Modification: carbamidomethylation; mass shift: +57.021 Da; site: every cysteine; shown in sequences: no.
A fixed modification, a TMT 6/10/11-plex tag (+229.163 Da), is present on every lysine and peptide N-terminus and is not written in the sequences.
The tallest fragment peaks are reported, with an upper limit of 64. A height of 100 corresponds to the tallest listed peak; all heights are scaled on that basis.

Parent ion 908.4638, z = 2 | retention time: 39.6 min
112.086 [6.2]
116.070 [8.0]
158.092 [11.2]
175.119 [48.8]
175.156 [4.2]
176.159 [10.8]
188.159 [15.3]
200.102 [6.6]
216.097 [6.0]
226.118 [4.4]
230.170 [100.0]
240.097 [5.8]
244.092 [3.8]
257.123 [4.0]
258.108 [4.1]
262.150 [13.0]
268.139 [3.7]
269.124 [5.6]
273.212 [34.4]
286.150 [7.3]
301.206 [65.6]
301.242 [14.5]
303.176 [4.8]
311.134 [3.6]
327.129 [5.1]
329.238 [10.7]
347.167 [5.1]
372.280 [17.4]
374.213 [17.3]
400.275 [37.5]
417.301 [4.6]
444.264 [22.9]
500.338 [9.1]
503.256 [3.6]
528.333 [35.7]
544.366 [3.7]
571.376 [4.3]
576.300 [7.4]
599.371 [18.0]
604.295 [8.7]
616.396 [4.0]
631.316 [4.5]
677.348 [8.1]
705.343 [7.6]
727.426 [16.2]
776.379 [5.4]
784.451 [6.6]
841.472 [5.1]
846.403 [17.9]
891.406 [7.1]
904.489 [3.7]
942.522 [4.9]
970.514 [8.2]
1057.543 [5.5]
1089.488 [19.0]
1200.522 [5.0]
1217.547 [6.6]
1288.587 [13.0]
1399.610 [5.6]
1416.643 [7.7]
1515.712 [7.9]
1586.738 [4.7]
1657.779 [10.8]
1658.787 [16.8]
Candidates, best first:
- AVQAQGGESQQEAQR	confident
Chemical formula: C70[13C]4H123N24[15N]O28
Mass error: +3.1 ppm
Intensity explained: 73%
Cleavages seen: 14 of 14
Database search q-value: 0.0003
Taxon: Homo sapiens
Order not shown by the fragments: none
Annotated peaks: 112.086: imm. R-NH3 | 158.092: y1-NH3 | 175.119: y1 | 200.102: QA internal | 216.097: SQ internal | 230.170: intact tag | 240.097: QE-H2O internal | 244.092: GGE internal | 257.123: QQ internal | 258.108: QE internal | 273.212: a1 | 286.150: y2-NH3 | 301.206: b1 | 303.176: y2 | 372.280: a2 | 374.213: y3 | 400.275: b2 | 500.338: a3 | 503.256: y4 | 528.333: b3 | 571.376: a4 | 599.371: b4 | 631.316: y5 | 727.426: b5 | 784.451: b6 | 841.472: b7 | 846.403: y7 | 942.522: a8 | 970.514: b8 | 1057.543: b9 | 1089.488: y10 | 1200.522: y11-NH3 | 1217.547: y11 | 1288.587: y12 | 1399.610: y13-NH3 | 1416.643: y13 | 1515.712: y14

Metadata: Biological source: Homo sapiens. Recorded for this sample: strain: KKU-213; material: biliary tract cancer cells; extract: whole proteome. Enzymatic digestion was performed using trypsin. Measured on Q Exactive.